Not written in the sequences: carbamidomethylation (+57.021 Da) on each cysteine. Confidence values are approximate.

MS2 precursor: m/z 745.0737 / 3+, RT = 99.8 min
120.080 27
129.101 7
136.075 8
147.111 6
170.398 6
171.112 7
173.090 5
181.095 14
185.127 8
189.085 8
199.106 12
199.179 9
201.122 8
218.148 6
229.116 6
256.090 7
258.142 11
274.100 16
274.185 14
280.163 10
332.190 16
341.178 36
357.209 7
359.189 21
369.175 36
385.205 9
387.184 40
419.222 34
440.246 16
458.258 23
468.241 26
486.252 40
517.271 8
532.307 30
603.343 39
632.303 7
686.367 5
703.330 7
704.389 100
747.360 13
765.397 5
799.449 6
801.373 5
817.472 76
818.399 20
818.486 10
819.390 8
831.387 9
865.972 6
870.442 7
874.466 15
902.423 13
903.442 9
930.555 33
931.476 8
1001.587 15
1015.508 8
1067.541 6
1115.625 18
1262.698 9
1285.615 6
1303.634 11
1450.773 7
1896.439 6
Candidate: ESGLVPTVSTFNALITALSNAK
Match probability: 99%
Molecular formula: C99H165N25O33; Mass error: -0.4 ppm; Bond coverage: 17 of 21; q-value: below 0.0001; Neutral mass: 2232.199 Da; Order taken from the database: E1-G3, P6-V8
Labelled peaks:
120.08	immonium F
129.10	y_1-H2O+
147.11	y_1+
171.11	int. GL
173.09	int. TA
181.10	int. PT-H2O
185.13	int. AL
189.09	a_2+
199.11	int. PT
201.12	y_2-NH3+
218.15	y_2+
256.09	b_3-H2O+
258.14	y_5-NH3++
274.10	b_3+
332.19	y_3+
357.21	int. SGLV
359.19	a_4+
369.18	b_4-H2O+
385.21	int. PTVS
387.18	b_4+
419.22	y_4+
458.26	a_5+
468.24	b_5-H2O+
486.25	b_5+
532.31	y_5+
603.34	y_6+
686.37	y_7-H2O+
704.39	y_7+
765.40	b_8-H2O+
799.45	y_8-H2O+
817.47	y_8+
865.97	y_17-NH3++
870.44	b_9+
874.47	y_17++
930.56	y_9+
1001.59	y_10+
1115.63	y_11+
1262.70	y_12+
1285.62	b_13-H2O+
1303.63	b_13+
1450.77	y_14+

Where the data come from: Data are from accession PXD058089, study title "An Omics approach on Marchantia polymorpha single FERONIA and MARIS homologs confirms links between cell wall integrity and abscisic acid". The analysed material came from Marchantia polymorpha. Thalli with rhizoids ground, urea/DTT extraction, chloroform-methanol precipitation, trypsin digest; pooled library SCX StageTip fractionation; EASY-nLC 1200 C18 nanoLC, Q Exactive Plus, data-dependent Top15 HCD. Proteolysis: trypsin. Recorded with HCD fragmentation (instrument: Q Exactive Plus).